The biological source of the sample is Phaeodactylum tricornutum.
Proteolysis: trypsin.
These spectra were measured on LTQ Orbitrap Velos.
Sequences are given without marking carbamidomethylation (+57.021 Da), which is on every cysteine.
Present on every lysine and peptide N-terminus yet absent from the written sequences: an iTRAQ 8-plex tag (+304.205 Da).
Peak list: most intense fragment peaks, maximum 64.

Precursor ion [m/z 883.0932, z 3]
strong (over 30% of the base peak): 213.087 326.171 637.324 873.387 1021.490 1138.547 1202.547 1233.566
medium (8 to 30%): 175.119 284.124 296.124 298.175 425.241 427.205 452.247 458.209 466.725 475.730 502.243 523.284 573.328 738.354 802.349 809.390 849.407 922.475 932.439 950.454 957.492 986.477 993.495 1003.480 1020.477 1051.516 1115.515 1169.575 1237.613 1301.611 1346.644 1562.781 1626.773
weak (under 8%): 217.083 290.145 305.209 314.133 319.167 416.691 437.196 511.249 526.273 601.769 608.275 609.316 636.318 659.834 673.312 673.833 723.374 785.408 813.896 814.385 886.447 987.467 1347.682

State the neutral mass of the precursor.
From (m/z − 1.00728) × 3 we get 2646.258 Da.

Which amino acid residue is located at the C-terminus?
R (arginine).

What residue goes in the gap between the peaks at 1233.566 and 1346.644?
The two peaks differ by 113.078; this matches leucine or isoleucine (L/I), residue mass 113.084.

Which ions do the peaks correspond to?
175.119 (y1 +R); 290.145 (y2 +D); 427.205 (y3 +H); 526.273 (y4 +V); 673.312 (y5 +M[Oxidation]); 802.349 (y6 +E); 873.387 (y7 +A); 437.196 (y7^2+); 986.477 (y8 +L); 1115.515 (y9 +E); 1202.547 (y10 +S); 601.769 (y10^2+); 1301.611 (y11 +V); 1626.773 (y14 +PDI); 813.896 (y14^2+); 452.247 (b1 +M[Oxidation]); 523.284 (b2 +A); 637.324 (b3 +N); 849.407 (b5 +PD); 950.454 (b6 +T); 1021.490 (b7 +A); 1233.566 (b9 +PD); 1346.644 (b10 +I); 738.354 (y6-64); 809.390 (y7-64); 922.475 (y8-64); 1051.516 (y9-64); 1138.547 (y10-64); 1237.613 (y11-64); 1562.781 (y14-64); 573.328 (b3-64); 785.408 (b5-64); 932.439 (b6-18); 957.492 (b7-64); 1003.480 (b7-18); 1169.575 (b9-64); 993.495 (a7); 213.087 (internal PD); 217.083 (internal DT); 284.124 (internal APD); 296.124 (internal PDT-18); 314.133 (internal PDT); 326.171 (internal PDI); 425.241 (internal PDIV)

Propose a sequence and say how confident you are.
M[Oxidation]ANPDTAPDIVSELAEM[Oxidation]VHDR (prob. 99%)

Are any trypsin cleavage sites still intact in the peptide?
No site was missed.

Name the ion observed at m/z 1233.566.
That peak, m/z 1233.566, is b9: the first 9 residues (MANPDTAPD), charge 1+.

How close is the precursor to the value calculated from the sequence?
A theoretical m/z of 883.0930 puts the error at +0.2 ppm.

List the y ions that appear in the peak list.
y1, y2, y3, y4, y5, y6, y7, y8, y9, y10, y11 and y14.